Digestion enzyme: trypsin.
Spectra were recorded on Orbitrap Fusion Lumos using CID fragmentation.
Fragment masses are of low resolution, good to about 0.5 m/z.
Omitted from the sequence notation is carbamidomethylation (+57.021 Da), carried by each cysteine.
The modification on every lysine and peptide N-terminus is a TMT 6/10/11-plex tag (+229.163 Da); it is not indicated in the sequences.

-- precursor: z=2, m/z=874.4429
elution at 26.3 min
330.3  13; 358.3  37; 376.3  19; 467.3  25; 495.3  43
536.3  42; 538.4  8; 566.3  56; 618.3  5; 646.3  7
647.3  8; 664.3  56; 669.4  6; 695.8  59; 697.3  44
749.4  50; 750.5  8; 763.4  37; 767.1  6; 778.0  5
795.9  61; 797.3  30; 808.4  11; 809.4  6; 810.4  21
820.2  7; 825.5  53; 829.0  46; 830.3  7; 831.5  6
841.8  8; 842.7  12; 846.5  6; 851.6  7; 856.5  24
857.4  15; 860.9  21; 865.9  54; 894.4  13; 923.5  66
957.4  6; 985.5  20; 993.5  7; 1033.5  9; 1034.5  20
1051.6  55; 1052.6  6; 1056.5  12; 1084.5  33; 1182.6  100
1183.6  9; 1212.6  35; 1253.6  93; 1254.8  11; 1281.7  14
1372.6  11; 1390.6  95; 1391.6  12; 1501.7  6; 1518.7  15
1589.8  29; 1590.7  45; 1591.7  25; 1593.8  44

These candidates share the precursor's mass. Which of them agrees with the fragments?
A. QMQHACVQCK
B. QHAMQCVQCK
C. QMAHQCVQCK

B = QHAMQCVQCK. Per candidate, the matched b and y ions number 14 for A, 19 for B and 15 for C.

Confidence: 0.99
Fragment ions: y7 = 1182.6, y9 = 1390.6, y8 = 1253.6, y5 = 923.5, y9²⁺ = 695.8, y3 = 664.3, b3 = 566.3, y6 = 1051.6, precursor-H2O²⁺ = 865.9, b5 = 825.5, b4 = 697.3, b2 = 495.3, y2 = 536.3, b1 = 358.3, y4 = 763.4, b8 = 1212.6, b7 = 1084.5, a2 = 467.3, y6-NH3 = 1034.5, b6 = 985.5, y1 = 376.3, a1 = 330.3, a7 = 1056.5, y9 isotope = 1391.6, b9 = 1372.6, b5-NH3 = 808.4, y6-H2O = 1033.5, y7 isotope = 1183.6, a3 = 538.4, y3-NH3 = 647.3, y3-H2O = 646.3, y6 isotope = 1052.6, a4 = 669.4, b5-NH3 isotope = 809.4, a6 = 957.4